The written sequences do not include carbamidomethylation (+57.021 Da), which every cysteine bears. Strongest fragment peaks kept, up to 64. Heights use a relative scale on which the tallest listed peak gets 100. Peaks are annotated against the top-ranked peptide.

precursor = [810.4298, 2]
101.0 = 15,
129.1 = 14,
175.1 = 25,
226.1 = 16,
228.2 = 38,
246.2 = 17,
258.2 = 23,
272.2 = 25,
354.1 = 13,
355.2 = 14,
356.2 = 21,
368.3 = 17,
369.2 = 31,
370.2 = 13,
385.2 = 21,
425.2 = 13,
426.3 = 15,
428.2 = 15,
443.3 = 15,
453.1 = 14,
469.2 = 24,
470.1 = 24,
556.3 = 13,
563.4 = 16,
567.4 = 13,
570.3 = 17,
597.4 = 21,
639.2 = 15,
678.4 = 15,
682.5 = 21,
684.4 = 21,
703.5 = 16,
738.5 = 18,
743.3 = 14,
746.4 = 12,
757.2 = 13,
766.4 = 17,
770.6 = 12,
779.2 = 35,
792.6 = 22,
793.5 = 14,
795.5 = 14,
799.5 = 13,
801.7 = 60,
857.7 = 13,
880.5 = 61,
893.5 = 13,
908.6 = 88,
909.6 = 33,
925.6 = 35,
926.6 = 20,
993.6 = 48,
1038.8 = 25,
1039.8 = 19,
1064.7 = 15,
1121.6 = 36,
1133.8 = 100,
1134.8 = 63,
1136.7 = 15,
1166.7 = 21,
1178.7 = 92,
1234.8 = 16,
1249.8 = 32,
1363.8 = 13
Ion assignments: 1133.8 [y10], 908.6 [y8], 1134.8 [y10 M+1], 801.7 [parent-H2O 2+], 909.6 [y8 M+1], 369.2 [b3-NH3], 175.1 [y1], 272.2 [y2], 470.1 [b4-NH3], 469.2 [b4-H2O], 258.2 [b2], 684.4 [a6], 385.2 [y3], 368.3 [y3-NH3 or b3-H2O], 570.3 [y5], 1234.8 [y11], 101.0 [a1], 556.3 [a5], 567.4 [y10 2+ or b5-NH3], 746.4 [y13 2+]
Putative IDs: {"QEQTPQPQLGQLPR": 0.99}
Mods: none; Elemental formula: C69H114N22O23; Theoretical neutral mass: 1618.8427 Da; Error: +1.4 ppm; Matched intensity: 40%; Cleavages seen: 9 of 13; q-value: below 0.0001; Organism: Toxoplasma gondii; Stretches of unproven order: P5-Q6, P7-L9, G10-Q11

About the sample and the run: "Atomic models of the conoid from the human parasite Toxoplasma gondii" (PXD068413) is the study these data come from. Taxon: Toxoplasma gondii. The digesting enzyme was trypsin. The instrument in this experiment was Orbitrap Eclipse. Low-resolution MS/MS; allow 0.5 m/z on fragment masses.